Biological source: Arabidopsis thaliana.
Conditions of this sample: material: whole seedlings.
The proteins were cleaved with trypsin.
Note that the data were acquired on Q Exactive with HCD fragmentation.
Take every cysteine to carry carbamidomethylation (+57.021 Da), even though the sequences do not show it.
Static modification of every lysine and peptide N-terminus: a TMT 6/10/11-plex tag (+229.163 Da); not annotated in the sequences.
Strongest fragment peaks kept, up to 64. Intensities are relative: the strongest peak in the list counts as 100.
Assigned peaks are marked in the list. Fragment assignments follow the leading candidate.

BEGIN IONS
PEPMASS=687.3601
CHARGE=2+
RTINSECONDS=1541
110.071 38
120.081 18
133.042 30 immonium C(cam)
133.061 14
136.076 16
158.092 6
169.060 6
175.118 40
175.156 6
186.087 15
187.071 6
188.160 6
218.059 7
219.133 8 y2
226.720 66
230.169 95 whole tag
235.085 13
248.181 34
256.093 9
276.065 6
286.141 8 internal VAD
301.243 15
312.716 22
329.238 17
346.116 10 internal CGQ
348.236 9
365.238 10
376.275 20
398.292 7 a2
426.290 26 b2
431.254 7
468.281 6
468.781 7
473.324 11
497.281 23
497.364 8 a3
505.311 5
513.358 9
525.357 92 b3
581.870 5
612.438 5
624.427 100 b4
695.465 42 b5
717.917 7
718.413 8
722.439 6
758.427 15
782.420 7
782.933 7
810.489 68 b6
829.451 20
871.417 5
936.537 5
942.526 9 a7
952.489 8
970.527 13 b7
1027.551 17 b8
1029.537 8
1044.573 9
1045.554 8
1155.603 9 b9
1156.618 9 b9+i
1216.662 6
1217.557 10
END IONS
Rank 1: PVVVADCGQLS
Est. probability: 90%
Modifications: only the fixed ones
Theoretical neutral mass: 1372.7223 Da
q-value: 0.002
Protein: Peptidyl-prolyl cis-trans isomerase CYP18-3 (CYP18-3, P34790)
Residues: 162-172
Species: Arabidopsis thaliana
Precursor neutral mass: 1372.706 Da